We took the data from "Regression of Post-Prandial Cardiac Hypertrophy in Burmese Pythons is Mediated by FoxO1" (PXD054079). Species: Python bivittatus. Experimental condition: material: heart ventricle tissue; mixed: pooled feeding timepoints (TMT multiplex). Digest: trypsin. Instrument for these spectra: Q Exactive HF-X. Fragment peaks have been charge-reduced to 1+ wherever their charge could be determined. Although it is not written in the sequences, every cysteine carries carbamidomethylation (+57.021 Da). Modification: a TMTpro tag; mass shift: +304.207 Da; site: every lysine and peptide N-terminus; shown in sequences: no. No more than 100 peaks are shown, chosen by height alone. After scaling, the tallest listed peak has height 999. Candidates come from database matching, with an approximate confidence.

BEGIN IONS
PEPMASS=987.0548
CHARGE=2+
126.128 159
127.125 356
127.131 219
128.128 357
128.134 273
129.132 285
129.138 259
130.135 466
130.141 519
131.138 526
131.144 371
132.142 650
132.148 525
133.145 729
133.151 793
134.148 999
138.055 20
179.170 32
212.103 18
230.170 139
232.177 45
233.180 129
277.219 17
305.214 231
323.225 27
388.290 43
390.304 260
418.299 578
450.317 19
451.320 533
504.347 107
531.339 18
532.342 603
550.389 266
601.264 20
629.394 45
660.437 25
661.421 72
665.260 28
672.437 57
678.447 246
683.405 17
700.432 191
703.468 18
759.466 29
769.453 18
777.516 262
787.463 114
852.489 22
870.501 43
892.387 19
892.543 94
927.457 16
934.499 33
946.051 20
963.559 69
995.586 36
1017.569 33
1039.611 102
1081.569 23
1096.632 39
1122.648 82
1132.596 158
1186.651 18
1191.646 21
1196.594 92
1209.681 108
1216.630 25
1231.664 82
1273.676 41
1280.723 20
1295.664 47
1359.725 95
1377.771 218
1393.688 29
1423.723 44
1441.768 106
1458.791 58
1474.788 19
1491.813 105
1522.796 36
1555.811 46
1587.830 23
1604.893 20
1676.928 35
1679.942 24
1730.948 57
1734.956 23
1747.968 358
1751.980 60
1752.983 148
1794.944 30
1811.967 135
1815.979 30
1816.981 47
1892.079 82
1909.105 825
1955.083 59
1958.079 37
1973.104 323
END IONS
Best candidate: INPASM[+15.9949]FDVQVK
Assignment confidence: 99%
Modified residues: oxidation on M6; Formula: C76[13C]14H147N17[15N]4O25S; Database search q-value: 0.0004; Measured neutral mass: 1972.095 Da
Peak identities:
- 451.32: y1
- 550.39: y2
- 678.45: y3
- 777.52: y4
- 892.54: y5
- 1039.61: y6
- 1186.65: y7
- 1273.68: y8
- 1441.77: y10
- 1555.81: y11
- 418.30: b1
- 532.34: b2
- 629.39: b3
- 700.43: b4
- 787.46: b5
- 934.50: b6
- 1081.57: b7
- 1196.59: b8
- 1295.66: b9
- 1423.72: b10
- 1522.80: b11
- 660.44: y3-H2O
- 661.42: y3-NH3
- 1122.65: y7-CH4SO
- 1209.68: y8-CH4SO
- 1280.72: y9-CH4SO
- 1377.77: y10-CH4SO
- 1491.81: y11-CH4SO
- 683.41: b4-NH3
- 769.45: b5-H2O
- 870.50: b6-CH4SO
- 1017.57: b7-CH4SO
- 1132.60: b8-CH4SO
- 1231.66: b9-CH4SO
- 1359.73: b10-CH4SO
- 1458.79: b11-CH4SO
- 390.30: a1
- 504.35: a2
- 672.44: a4
- 759.47: a5
- 1973.10: precursor
- 212.10: int NP
- 665.26: int PASM[+15.9949]FD
- 305.21: whole tag
- 126.13: reporter
- 127.13: reporter
- 127.13: reporter
- 128.13: reporter
- 128.13: reporter
- 129.13: reporter
- 129.14: reporter
- 130.14: reporter
- 130.14: reporter
- 131.14: reporter
- 131.14: reporter
- 132.14: reporter
- 132.15: reporter
- 133.15: reporter
- 133.15: reporter
- 134.15: reporter